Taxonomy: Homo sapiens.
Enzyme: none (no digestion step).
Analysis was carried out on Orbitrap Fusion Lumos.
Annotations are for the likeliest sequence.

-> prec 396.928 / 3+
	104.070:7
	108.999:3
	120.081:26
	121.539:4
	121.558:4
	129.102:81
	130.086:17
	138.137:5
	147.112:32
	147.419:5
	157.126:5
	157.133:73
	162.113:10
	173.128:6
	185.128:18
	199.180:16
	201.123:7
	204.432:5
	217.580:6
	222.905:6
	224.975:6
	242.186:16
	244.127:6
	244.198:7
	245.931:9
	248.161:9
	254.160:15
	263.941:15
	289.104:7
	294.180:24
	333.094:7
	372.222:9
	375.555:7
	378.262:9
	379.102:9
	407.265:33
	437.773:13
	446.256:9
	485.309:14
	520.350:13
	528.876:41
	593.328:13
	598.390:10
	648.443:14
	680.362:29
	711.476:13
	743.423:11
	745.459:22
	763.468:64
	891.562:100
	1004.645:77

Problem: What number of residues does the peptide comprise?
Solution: 10 amino acid residues.

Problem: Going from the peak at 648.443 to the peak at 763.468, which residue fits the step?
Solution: A gap of 115.025 fits aspartate (D), residue mass 115.027.

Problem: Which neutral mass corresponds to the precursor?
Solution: 1187.762 Da, the result of (m/z minus 1.00728) times 3.

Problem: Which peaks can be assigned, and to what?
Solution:
  120.08 immonium F
  129.10 y1-H2O+
  130.09 y1-NH3+
  147.11 y1+
  157.13 a2+
  185.13 b2+
  242.19 IK internal
  244.13 KD internal
  294.18 y2+
  372.22 KDK internal
  407.27 y3+
  437.77 y7-NH3++
  485.31 IKDK internal
  520.35 y4+
  648.44 y5+
  745.46 y6-H2O+
  763.47 y6+
  891.56 y7+
  1004.65 y8+

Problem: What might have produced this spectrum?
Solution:
- ALIKDKILFK (prob. 0.99)

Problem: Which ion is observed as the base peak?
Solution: Ion y7+ is the peak at m/z 891.562: the last 7 residues (KDKILFK), charge 1+.

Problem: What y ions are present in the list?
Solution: y1, y2, y3, y4, y5, y6, y7 and y8.